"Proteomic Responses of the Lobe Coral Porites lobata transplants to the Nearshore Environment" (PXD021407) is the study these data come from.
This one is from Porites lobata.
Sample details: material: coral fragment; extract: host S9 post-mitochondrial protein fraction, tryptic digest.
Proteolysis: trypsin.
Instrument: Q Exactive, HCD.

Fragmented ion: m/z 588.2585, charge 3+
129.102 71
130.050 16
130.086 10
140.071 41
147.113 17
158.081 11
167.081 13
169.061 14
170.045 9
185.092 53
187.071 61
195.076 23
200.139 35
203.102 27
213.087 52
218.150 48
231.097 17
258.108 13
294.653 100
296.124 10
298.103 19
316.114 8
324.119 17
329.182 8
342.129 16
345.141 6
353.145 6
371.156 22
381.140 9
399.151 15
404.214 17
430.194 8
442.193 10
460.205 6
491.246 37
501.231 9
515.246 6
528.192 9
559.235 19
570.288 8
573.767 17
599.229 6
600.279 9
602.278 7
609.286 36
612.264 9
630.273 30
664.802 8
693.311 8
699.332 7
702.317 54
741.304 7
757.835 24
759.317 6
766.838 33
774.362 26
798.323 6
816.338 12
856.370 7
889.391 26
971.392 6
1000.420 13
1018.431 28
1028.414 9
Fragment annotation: 147.113 y1, 218.150 y2, 404.214 y4, 491.246 y5, 294.653 y6++, 774.362 y8, 889.391 y9, 1018.431 y10, 573.767 y11++, 609.286 y12++, 702.317 y14++, 766.838 y15++, 231.097 b2, 129.102 y1-H2O, 130.086 y1-NH3, 200.139 y2-H2O, 329.182 y3-H2O, 570.288 y6-H2O, 699.332 y7-H2O, 1000.420 y10-H2O, 600.279 y12-H2O++, 664.802 y13-H2O++, 693.311 y14-H2O++, 757.835 y15-H2O++, 213.087 b2-H2O, 342.129 b3-H2O, 399.151 b4-H2O, 528.192 b5-H2O, 599.229 b6-H2O, 856.370 b8-H2O, 971.392 b9-H2O, 1028.414 b10-H2O, 203.102 a2, 167.081 int PS-H2O, 169.061 int EG-H2O, 185.092 int PS, 187.071 int EG, 258.108 int GEA, 298.103 int EGE-H2O, 316.114 int EGE, 345.141 int SGEA, 371.156 int GEPS, 430.194 int KEN(+0.98)G, 442.193 int PSGEA
Putative peptide: ETEGEAKEN(+0.98)GEPSGEAK - 99%
Formula: C70H111N19O34
Theoretical neutral mass: 1761.7541 Da
Bonds covered: 12 of 16
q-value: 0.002
Protein: Failed axon connections protein (PLOB_00025530, A0ABN8NQE3)
Protein's organism: Porites lobata